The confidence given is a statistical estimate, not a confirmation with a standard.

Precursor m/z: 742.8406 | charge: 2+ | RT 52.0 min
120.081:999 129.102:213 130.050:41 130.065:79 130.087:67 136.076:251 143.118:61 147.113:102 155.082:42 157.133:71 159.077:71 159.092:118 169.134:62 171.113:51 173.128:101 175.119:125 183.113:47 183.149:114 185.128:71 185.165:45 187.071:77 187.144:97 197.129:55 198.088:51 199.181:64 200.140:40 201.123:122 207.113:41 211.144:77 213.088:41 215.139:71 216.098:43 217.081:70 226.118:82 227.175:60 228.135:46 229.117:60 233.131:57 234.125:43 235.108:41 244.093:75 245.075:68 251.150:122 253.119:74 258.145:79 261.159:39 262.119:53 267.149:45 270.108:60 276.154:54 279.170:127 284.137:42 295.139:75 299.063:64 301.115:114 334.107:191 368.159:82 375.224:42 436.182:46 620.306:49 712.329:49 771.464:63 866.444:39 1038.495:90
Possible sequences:
  DAM(ox)LGDFVNMVEK (prob. 99%)
Chemical formula: C63H101N15O22S2
Theoretical neutral mass: 1483.6687 Da
Error: -1.4 ppm
Explained intensity: 37%
Bonds covered: 8 of 12
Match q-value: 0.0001
Measured neutral mass: 1483.667 Da
Peak identities:
mz,ion
120.081,F immonium
129.102,y_1-H2O
130.087,y_1-NH3
147.113,y_1
159.077,a_2
187.071,b_2
258.145,y_2-H2O
270.108,b_3-CH4SO
276.154,y_2
334.107,b_3
375.224,y_3
620.306,y_5
866.444,y_7
1038.495,y_9

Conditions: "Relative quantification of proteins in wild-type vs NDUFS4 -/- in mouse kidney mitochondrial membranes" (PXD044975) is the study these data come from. Material from Mus musculus was analysed. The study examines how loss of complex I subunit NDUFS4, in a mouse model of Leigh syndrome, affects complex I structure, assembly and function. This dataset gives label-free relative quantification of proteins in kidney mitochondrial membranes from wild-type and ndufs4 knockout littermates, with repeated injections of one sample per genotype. The sample: material: kidney mitochondrial membranes; genotype: Ndufs4 knockout (-/-); health: Leigh syndrome model; time: age 4-5 weeks. The digest was prepared with trypsin. Instrument and fragmentation method: Q Exactive HF, HCD.